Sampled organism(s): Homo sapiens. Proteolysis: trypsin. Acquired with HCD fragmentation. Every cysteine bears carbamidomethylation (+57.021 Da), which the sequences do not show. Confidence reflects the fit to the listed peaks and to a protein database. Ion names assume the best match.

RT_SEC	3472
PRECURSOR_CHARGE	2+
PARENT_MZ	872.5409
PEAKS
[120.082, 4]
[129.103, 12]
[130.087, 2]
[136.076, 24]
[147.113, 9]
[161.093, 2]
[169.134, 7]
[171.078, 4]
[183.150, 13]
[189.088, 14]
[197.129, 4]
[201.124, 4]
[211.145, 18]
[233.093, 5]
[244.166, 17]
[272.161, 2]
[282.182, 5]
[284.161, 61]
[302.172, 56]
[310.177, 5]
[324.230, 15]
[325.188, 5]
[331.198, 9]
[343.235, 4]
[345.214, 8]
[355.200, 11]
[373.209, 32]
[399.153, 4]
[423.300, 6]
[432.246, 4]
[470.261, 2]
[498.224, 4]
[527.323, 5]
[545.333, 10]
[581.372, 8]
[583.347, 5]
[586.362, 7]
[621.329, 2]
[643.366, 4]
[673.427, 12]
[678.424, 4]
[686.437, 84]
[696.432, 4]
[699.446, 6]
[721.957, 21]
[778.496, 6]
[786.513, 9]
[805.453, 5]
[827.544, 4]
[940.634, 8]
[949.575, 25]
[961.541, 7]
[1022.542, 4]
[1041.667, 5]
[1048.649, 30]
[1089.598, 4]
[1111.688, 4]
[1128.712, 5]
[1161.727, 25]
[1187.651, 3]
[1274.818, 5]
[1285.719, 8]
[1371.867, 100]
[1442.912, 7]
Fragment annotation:
129.103: y1-H2O
130.087: y1-NH3
136.076: immonium Y
147.113: y1
161.093: a2
171.078: b2-H2O
183.150: internal PI-CO
189.088: b2
201.124: internal SL
211.145: internal PI
244.166: y2
272.161: internal SLA
282.182: internal LAP
284.161: b3-H2O
302.172: b3
324.230: internal PII
331.198: y3
343.235: internal KIT
345.214: a4
355.200: b4-H2O
373.209: b4
423.300: internal PIIV
432.246: y4
470.261: b5
527.323: y5-H2O
545.333: y5
581.372: y10(2+)
583.347: b6
586.362: internal PIIVY
673.427: y6
678.424: b7-H2O
686.437: y12(2+)
696.432: b7
699.446: internal PIIVYI
721.957: y13(2+)
778.496: y14(2+)
786.513: y7
949.575: y8
1048.649: y9
1161.727: y10
1274.818: y11
1371.867: y12
1442.912: y13
Suggested sequence: TSLAPIIVYIKITSPK (0.99)
Modifications: none
Calculated mass: 1743.0546 Da
Precursor error: +7.2 ppm
Share of listed intensity explained: 87%
Protein match: Voltage-dependent L-type calcium channel subunit beta-1 (CACNB1, Q02641)
Taxon: Homo sapiens
Precursor neutral mass: 1743.067 Da
Order taken from the database: T1-S2